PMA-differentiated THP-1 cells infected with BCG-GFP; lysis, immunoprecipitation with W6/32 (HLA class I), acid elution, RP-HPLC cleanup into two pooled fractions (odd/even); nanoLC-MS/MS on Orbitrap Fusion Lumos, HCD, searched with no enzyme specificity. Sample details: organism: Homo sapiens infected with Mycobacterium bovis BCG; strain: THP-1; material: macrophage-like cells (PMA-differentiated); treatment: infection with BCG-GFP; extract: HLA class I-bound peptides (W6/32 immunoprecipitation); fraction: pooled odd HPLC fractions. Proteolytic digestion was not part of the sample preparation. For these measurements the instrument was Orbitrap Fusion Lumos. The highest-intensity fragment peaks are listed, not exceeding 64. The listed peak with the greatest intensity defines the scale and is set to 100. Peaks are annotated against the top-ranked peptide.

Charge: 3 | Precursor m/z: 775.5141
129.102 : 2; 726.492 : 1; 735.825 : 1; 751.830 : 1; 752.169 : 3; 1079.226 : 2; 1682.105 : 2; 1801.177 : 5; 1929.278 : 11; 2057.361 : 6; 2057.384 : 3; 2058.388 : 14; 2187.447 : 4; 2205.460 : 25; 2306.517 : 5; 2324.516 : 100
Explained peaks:
751.830  y_20(3+)
1801.177  y_16
1929.278  y_17
2057.361  y_18
2058.388  b_19
2187.447  b_20-H2O
2205.460  b_20
2324.516  precursor
Best match: APVKKLVVKGGKKKKQVLKFT, probability 90%
Modified residues: none
Formula: C110H198N30O24
Explained intensity: 90%
Cleavages seen: 6 of 20
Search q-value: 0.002
From protein: Large ribosomal subunit protein eL22 (RPL22, P35268)
Neutral mass: 2323.520 Da
Order not shown by the fragments: P2-V3, L6-K19